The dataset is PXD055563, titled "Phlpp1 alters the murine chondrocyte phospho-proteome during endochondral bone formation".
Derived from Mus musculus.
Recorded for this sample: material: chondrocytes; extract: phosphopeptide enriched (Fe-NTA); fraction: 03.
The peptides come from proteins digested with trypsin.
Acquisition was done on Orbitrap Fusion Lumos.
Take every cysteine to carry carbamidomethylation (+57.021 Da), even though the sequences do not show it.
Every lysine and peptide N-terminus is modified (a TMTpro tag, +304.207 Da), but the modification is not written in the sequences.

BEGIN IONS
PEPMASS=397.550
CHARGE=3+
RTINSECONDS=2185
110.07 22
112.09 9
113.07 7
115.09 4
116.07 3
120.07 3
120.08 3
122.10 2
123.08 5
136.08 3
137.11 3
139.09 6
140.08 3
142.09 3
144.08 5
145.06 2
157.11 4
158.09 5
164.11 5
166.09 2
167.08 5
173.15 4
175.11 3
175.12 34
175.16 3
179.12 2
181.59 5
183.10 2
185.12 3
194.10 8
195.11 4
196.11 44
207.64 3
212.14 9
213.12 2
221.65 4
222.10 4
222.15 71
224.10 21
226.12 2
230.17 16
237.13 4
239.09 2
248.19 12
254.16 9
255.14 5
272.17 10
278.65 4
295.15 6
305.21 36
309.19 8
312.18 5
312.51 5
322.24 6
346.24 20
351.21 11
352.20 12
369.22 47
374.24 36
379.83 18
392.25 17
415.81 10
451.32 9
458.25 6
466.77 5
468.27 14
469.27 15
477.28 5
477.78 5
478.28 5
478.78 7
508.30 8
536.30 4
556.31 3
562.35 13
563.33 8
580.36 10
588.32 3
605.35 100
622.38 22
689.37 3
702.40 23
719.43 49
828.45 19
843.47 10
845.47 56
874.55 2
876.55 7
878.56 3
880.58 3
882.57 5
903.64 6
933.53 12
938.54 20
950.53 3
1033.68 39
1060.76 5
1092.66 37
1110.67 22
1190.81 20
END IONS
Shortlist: {"S[Phospho]PPRPPR": "40%", "S[Phospho]PRPPPR": "35%", "none of these": "25%"}
The order of two neighbouring residues is in doubt.
Fragment annotation under the best match:
* 112.09 = imm R-NH3
* 157.11 = y1-H2O
* 158.09 = y1-NH3
* 175.12 = y1
* 185.12 = y3²⁺
* 254.16 = y2-H2O
* 255.14 = y2-NH3
* 272.17 = y2
* 305.21 = intact tag
* 351.21 = y3-H2O
* 352.20 = y3-NH3
* 369.22 = y3
* 508.30 = y4-NH3
* 605.35 = y5-NH3
* 622.38 = y5
* 702.40 = y6-NH3
* 719.43 = y6